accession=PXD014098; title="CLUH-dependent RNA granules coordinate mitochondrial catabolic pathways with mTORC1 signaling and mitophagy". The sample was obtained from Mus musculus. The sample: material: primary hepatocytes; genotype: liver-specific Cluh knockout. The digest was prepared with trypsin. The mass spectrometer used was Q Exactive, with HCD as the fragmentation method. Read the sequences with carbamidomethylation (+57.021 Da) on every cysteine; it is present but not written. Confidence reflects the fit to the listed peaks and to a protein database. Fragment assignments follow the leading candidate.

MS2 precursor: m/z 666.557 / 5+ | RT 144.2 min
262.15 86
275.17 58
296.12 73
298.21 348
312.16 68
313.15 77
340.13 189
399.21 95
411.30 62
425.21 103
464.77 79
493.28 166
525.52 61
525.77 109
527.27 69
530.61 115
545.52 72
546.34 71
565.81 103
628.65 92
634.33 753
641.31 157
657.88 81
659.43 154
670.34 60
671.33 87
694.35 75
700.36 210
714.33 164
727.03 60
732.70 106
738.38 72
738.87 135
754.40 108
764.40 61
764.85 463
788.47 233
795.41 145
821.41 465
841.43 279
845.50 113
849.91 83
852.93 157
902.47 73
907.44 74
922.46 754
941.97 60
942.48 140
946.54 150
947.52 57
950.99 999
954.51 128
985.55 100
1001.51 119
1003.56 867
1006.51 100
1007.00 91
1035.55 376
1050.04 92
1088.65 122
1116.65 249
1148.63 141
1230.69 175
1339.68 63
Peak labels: y2 +SR = 262.15; y3 +H = 399.21; y4 +Q = 527.27; y5 +N = 641.31; y6 +L = 754.40; y7 +S = 841.43; y8 +L = 954.51; y11 +EQQ = 1339.68; y11^2 = 670.34; y12^2 +H = 738.87; y13^2 +L = 795.41; y13^3 = 530.61; y14^2 +D = 852.93; y15^2 +V = 902.47; y16^2 +P = 950.99; y16^3 = 634.33; y17^2 +T = 1001.51; y18^2 +P = 1050.04; y18^3 = 700.36; y19^3 +N = 738.38; b4 = 546.34; b5 +L = 659.43; b6 +E = 788.47; b7 +G = 845.50; b8 +T = 946.54; b9 +G = 1003.56; b10 +I = 1116.65; b11 +N = 1230.69; y16-H2O^2 = 941.97; y16-NH3^2 = 942.48; b8-H2O^2 = 464.77; b9-H2O = 985.55; b9-H2O^2 = 493.28; a10 = 1088.65; NPT internal = 313.15
Proposed peptide: IRLYLEGTGINPTPVDLHEQQLSLNQHSR - confident
Modifications: none
Explained intensity: 59%
Cleavages seen: 22 of 28
Source protein: NAD kinase 2, mitochondrial (Nadk2, Q8C5H8)
Location: 210-238
Taxon: Mus musculus
Measured neutral mass: 3327.749 Da
Order not shown by the fragments: I1-Y4, E19-Q21, S28-R29
Another precursor seems to contribute: ALLLTGDFVQAGK [z=2] - y3 = 275.17; b3 = 298.21; b4 = 411.30; y7 = 764.40; y8 = 821.41; y9 = 922.46; y10 = 1035.55; y11 = 1148.63